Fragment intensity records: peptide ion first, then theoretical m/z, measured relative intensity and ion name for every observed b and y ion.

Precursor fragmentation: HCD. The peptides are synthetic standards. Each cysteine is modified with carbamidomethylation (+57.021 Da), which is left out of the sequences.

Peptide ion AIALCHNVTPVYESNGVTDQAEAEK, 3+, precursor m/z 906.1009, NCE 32
147.113,16.0 <y1>;
185.128,6.7 <b2>;
256.166,5.3 <b3>;
276.155,4.0 <y2>;
347.193,18.7 <y3>;
476.235,17.3 <y4>;
490.753,4.0 <b9^2>;
539.279,26.7 <b10^2>;
547.272,20.0 <y5>;
588.813,5.3 <b11^2>;
675.331,21.3 <y6>;
780.382,20.0 <b7>;
790.358,24.0 <y7>;
863.914,8.0 <b16^2>;
879.451,49.3 <b8>;
891.405,100.0 <y8>;
980.498,88.0 <b9>;
990.474,24.0 <y9>;
1047.495,45.3 <y10>;
1161.538,13.3 <y11>;
1176.619,49.3 <b11>;
1248.570,34.7 <y12>;
1339.683,9.3 <b12>;
1377.613,14.7 <y13>;
1468.725,6.7 <b13>;
1540.676,5.3 <y14>

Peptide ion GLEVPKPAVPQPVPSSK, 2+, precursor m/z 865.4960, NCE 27
147.113,1.0 <y1>;
171.113,14.0 <b2>;
234.145,6.0 <y2>;
300.155,49.0 <b3>;
399.224,16.0 <b4>;
418.230,100.0 <y4>;
496.277,3.0 <b5>;
553.814,4.0 <y11^2>;
607.351,4.0 <b12^2>;
614.351,25.0 <y6>;
617.861,2.0 <y12^2>;
624.372,2.0 <b6>;
656.885,1.0 <b13^2>;
666.388,78.0 <y13^2>;
715.922,23.0 <y14^2>;
721.424,1.0 <b7>;
780.443,6.0 <y15^2>;
792.461,3.0 <b8>;
836.985,1.0 <y16^2>;
839.462,47.0 <y8>;
891.530,29.0 <b9>;
938.531,3.0 <y9>;
1009.568,2.0 <y10>;
1106.620,54.0 <y11>;
1116.641,19.0 <b11>;
1234.715,6.0 <y12>;
1312.762,45.0 <b13>;
1331.768,58.0 <y13>

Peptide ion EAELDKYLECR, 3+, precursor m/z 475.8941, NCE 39
175.119,28.0 <y1>;
201.087,12.0 <b2>;
335.150,72.0 <y2>;
425.203,2.0 <b7^2>;
434.721,13.0 <y6^2>;
464.192,63.0 <y3>;
492.234,6.0 <y7^2>;
548.776,3.0 <y8^2>;
577.276,85.0 <y4>;
613.298,8.0 <y9^2>;
740.340,100.0 <y5>;
868.435,16.0 <y6>;
983.461,16.0 <y7>